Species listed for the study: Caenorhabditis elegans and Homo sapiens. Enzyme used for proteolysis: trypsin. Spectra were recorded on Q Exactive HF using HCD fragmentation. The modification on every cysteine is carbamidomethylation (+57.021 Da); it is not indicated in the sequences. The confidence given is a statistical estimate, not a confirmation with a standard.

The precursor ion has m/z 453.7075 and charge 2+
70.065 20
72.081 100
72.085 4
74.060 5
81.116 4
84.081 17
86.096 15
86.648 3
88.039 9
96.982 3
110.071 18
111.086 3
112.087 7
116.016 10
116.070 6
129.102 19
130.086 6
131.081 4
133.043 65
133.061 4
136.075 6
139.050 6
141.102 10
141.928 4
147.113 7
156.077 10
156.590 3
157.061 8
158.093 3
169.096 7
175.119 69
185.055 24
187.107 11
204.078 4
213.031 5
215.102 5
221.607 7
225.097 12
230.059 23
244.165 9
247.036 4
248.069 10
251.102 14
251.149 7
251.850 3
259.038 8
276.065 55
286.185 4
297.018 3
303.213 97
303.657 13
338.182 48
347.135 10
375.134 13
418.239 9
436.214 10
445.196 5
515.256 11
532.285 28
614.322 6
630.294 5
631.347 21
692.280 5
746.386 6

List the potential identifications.
CDVNDKR (0.99)

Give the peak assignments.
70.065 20 none
72.081 100 Imm-V
72.085 4 none
74.060 5 none
81.116 4 none
84.081 17 Imm-K-NH3
86.096 15 none
86.648 3 none
88.039 9 Imm-D
96.982 3 none
110.071 18 none
111.086 3 none
112.087 7 Imm-R-NH3
116.016 10 none
116.070 6 none
129.102 19 none
130.086 6 none
131.081 4 none
133.043 65 a1
133.061 4 none
136.075 6 none
139.050 6 none
141.102 10 none
141.928 4 none
147.113 7 none
156.077 10 none
156.590 3 none
157.061 8 none
158.093 3 y1-NH3
169.096 7 none
175.119 69 y1
185.055 24 none
187.107 11 int(DV-CO)
204.078 4 none
213.031 5 none
215.102 5 int(DV)
221.607 7 none
225.097 12 none
230.059 23 none
244.165 9 none
247.036 4 none
248.069 10 a2
251.102 14 none
251.149 7 none
251.850 3 none
259.038 8 none
276.065 55 b2
286.185 4 y2-NH3
297.018 3 none
303.213 97 y2
303.657 13 none
338.182 48 none
347.135 10 a3
375.134 13 b3
418.239 9 y3
436.214 10 none
445.196 5 parent-NH3(2+)
515.256 11 y4-NH3
532.285 28 y4
614.322 6 y5-NH3
630.294 5 none
631.347 21 y5
692.280 5 none
746.386 6 y6

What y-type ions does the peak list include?
y1, y2, y3, y4, y5 and y6.

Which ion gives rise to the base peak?
That's Imm-V at m/z 72.081, in other words the immonium ion of valine.

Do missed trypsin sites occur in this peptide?
Number missed: 1, directly after K6.